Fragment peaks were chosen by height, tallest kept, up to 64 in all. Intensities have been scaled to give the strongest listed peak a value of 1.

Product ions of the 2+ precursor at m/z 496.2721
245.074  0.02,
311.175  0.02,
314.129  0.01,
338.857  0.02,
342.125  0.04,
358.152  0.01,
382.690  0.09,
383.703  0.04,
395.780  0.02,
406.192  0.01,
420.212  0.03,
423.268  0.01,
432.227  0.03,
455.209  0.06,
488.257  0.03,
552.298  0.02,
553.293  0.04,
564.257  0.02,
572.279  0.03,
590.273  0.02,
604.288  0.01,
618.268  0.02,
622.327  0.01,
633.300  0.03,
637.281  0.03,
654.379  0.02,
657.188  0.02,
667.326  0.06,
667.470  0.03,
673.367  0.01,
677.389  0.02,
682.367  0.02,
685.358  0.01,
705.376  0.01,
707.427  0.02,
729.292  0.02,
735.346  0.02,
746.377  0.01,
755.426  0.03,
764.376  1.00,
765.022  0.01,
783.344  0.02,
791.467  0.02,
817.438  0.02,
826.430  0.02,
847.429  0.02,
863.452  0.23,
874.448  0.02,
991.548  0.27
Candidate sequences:
1. KVPDEIYK 99%
Mass error: -9.0 ppm
Bonds covered: 6 of 7
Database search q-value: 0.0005
From protein: Cytochrome b5 heme-binding domain-containing protein (PDIGIT_LOCUS10876, A0A9W4XU63)
Protein positions: 174-181
Taxon: Periconia digitata
Observed mass: 990.530 Da
Assignments: 245.074 int. DE, 342.125 int. PDE, 382.690 y6++, 406.192 int. EIY, 423.268 y3, 432.227 y7++, 455.209 int. PDEI, 552.298 y4, 618.268 int. PDEIY, 654.379 a6, 667.326 y5, 682.367 b6, 746.377 y6-H2O, 764.376 y6, 863.452 y7

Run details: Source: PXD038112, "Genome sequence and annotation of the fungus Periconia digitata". The biological source of the sample is Periconia digitata. Protease: trypsin. Tandem mass spectra were obtained on timsTOF Pro.